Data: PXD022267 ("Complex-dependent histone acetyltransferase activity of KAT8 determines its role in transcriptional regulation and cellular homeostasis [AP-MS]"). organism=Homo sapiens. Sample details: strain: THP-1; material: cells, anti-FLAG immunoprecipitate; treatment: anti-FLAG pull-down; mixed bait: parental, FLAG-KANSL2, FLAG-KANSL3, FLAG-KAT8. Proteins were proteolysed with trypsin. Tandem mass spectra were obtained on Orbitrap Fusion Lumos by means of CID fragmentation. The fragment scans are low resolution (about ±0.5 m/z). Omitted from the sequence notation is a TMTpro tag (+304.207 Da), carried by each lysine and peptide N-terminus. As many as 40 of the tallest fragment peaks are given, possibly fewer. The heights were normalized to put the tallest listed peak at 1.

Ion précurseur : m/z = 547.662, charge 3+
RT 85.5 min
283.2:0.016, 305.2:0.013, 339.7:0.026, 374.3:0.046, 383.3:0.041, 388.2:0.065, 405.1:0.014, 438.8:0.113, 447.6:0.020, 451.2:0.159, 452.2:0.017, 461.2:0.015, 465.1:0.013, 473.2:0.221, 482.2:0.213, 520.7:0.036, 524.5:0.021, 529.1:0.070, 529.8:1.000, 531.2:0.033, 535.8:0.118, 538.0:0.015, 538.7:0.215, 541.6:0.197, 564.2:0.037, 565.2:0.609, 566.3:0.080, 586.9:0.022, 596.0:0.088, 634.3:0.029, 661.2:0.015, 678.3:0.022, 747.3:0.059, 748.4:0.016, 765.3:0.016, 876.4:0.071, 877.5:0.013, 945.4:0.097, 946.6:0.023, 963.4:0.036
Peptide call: EMLERLNK (0.45)
Fragment matches:
283.2:0.016 "?", 305.2:0.013 "?", 339.7:0.026 "?", 374.3:0.046 "?", 383.3:0.041 "?", 388.2:0.065 "?", 405.1:0.014 "?", 438.8:0.113 "?", 447.6:0.020 "?", 451.2:0.159 "y1", 452.2:0.017 "y1+i", 461.2:0.015 "?", 465.1:0.013 "?", 473.2:0.221 "b5-H2O(2+) or y5-H2O(2+)", 482.2:0.213 "b5(2+) or y5(2+)", 520.7:0.036 "?", 524.5:0.021 "?", 529.1:0.070 "?", 529.8:1.000 "b6-H2O(2+) or y6-H2O(2+)", 531.2:0.033 "?", 535.8:0.118 "?", 538.0:0.015 "?", 538.7:0.215 "y6(2+) or b6(2+)", 541.6:0.197 "p-H2O(3+)", 564.2:0.037 "?", 565.2:0.609 "b2 or y2", 566.3:0.080 "?", 586.9:0.022 "b7-H2O(2+)", 596.0:0.088 "b7(2+)", 634.3:0.029 "?", 661.2:0.015 "?", 678.3:0.022 "?", 747.3:0.059 "?", 748.4:0.016 "?", 765.3:0.016 "?", 876.4:0.071 "?", 877.5:0.013 "?", 945.4:0.097 "b5-H2O or y5-H2O", 946.6:0.023 "?", 963.4:0.036 "?"